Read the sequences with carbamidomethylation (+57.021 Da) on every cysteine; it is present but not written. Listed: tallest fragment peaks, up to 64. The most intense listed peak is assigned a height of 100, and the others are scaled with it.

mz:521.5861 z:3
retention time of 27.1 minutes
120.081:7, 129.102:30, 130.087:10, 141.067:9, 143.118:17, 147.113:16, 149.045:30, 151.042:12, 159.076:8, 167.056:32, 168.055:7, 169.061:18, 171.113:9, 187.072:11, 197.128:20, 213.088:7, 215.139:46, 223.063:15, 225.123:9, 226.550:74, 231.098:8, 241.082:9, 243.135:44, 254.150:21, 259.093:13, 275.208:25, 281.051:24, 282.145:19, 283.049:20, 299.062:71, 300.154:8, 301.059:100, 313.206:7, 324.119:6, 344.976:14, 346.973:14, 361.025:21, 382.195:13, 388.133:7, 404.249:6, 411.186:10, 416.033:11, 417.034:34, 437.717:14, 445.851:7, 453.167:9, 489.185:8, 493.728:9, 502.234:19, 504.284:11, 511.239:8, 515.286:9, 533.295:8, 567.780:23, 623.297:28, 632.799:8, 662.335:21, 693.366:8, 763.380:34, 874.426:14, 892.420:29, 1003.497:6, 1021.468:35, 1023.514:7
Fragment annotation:
147.113 y1 +K
275.208 y2 +K
404.249 y3 +E
533.295 y4 +E
662.335 y5 +E
763.380 y6 +T
382.195 y6++
892.420 y7 +E
1021.468 y8 +E
511.239 y8++
567.780 y9++ +L
187.072 b2 +EG
300.154 b3 +L
129.102 y1-H2O
130.087 y1-NH3
515.286 y4-H2O
874.426 y7-H2O
437.717 y7-H2O++
502.234 y8-H2O++
623.297 y10-H2O++
169.061 b2-H2O
282.145 b3-H2O
411.186 b4-H2O
159.076 a2
388.133 internal EEE
489.185 internal EETE
Interpretation: EGLELEETEEEKK
Confidence: almost certain
Not ruled out: none found
Modified residues: none
Monoisotopic mass: 1561.7359 Da
Mass error: +0.4 ppm
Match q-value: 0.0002
Measured neutral mass: 1561.736 Da
Residues the ladder does not order: E1-G2

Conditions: The sample is from Fomitopsis pinicola. The proteins had been digested by trypsin. The measurements were made on Orbitrap Exploris 480.